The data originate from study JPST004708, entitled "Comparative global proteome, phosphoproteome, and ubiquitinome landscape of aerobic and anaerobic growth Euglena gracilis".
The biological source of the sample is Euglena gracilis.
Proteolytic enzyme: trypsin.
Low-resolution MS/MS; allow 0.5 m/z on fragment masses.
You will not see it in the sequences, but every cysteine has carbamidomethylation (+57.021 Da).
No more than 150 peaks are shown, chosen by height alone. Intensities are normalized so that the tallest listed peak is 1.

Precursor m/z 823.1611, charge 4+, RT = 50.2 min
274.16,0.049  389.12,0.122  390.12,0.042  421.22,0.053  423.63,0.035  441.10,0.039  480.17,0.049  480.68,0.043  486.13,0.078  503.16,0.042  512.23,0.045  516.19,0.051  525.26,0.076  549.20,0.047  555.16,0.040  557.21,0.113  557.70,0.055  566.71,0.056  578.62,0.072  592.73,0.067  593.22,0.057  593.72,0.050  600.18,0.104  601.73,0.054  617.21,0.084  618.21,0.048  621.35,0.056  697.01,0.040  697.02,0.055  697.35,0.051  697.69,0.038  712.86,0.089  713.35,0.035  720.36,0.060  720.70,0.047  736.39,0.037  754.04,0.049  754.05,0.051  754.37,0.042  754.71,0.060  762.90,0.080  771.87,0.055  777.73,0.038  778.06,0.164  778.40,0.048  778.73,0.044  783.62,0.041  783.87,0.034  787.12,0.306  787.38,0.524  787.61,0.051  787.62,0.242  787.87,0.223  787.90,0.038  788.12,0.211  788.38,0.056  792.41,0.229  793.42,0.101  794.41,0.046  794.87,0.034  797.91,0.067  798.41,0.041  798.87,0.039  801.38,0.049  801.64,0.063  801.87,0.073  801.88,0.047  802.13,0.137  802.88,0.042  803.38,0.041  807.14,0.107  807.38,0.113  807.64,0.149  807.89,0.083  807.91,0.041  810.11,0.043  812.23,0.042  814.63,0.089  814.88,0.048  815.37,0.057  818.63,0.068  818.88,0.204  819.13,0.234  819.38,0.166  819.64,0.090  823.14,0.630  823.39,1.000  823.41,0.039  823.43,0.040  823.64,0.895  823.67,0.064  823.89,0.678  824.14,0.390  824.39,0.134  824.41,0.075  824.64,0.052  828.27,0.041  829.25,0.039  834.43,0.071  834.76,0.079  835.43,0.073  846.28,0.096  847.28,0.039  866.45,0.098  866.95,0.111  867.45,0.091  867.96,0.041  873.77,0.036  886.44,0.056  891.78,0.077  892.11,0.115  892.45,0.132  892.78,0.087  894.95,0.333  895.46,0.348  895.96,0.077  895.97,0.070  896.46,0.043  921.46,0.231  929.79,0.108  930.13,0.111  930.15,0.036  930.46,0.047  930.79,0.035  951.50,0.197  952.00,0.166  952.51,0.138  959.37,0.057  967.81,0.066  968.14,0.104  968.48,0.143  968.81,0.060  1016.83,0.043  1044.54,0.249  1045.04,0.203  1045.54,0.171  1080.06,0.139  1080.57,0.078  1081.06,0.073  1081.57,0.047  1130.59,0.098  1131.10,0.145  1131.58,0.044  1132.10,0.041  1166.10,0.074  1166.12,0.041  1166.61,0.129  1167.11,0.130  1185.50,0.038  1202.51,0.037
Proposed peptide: SGPM(ox)NNGDGIATAWLGHAVFIDKEGNSLFVR, 99%
Modifications: oxidation on M4
Elemental formula: C145H221N41O45S
Cleavages seen: 16 of 30
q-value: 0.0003
Source protein: Photosystem II CP47 reaction center protein (psbB, P14813)
Protein positions: 327-357
Neutral mass: 3288.615 Da
Residues whose order the peaks leave open: S1-M4, G7-G9, H17-K23, G25-N26, S27-L28, V30-R31
Peak labels:
- 895.46: y16^2
- 1044.54: y18^2
- 921.46: y8
- 792.41: y7
- 818.88: p-H2O^4
- 951.50: y17^2
- 778.06: y21^3
- 1080.06: y19^2
- 389.12: b4
- 793.42: y7 iso1
- 866.45: y15^2
- 1130.59: y20^2
- 846.28: b9
- 617.21: b6
- 1166.10: y21^2
- 959.37: b10
- 621.35: y5
- 421.22: y3
- 274.16: y2
- 390.12: b4 iso1
- 503.16: b5
- 828.27: b9-H2O
- 847.28: b9 iso1
- 1202.51: b13